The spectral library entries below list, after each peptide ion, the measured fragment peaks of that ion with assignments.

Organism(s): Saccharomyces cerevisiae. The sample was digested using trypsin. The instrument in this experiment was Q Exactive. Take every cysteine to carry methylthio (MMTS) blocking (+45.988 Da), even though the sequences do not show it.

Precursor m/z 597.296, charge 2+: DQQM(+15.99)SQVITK
84.045	14	immonium Q-NH3
84.081	16	immonium K-NH3
86.097	39	immonium L/I
88.040	22	a1
97.478	12	?
101.071	21	immonium Q
120.080	55	?
129.102	42	y1-H2O
130.086	15	y1-NH3
133.060	80	?
147.112	50	y1
156.077	16	?
157.061	11	?
185.091	15	?
195.076	12	?
202.081	100	?
213.086	51	?
225.098	16	?
226.081	13	b2-H2O
227.065	44	b2-NH3
231.096	19	?
244.093	64	b2
246.075	12	?
248.159	90	y2
263.103	18	?
280.129	50	?
282.107	19	?
300.118	38	?
350.131	22	?
351.129	40	?
354.137	11	b3-H2O
361.243	54	y3
367.159	15	?
369.141	22	?
378.143	12	?
397.135	38	?
414.160	13	?
415.146	60	?
433.159	15	?
460.315	13	y4
675.397	54	y6
758.443	14	?
822.435	20	y7
1142.976	13	?
Certainty: 0.99